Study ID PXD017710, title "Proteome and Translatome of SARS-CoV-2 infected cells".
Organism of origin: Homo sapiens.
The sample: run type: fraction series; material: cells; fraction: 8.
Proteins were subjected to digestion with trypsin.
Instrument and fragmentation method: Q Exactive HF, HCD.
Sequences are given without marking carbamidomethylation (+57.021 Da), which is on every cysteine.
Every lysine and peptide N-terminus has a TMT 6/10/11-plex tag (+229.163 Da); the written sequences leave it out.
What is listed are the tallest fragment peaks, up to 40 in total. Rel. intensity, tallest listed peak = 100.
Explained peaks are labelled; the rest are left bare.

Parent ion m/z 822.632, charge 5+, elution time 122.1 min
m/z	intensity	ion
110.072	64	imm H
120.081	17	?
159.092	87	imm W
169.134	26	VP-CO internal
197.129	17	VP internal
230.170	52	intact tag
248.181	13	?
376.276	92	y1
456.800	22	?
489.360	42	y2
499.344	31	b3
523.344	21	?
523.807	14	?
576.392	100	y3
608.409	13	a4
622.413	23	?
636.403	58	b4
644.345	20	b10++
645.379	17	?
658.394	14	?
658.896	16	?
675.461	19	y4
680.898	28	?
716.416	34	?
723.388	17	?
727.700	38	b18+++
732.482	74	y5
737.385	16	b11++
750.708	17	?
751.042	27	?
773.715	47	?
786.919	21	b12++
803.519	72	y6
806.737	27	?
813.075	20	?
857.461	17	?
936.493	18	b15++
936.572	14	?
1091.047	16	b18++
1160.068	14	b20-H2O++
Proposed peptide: LGVHPLSCHGWVLGEHGDSS[Dehydrated]VPVWSGMNVAGVSLK (0.10); alternatively LGVHPLSCHGWVLGEHGDSSVPVWS[Dehydrated]GMNVAGVSLK (0.10); alternatively LGVHPLSCHGWVLGEHGDS[Dehydrated]SVPVWSGMNVAGVSLK (0.10); alternatively something unlisted (0.70)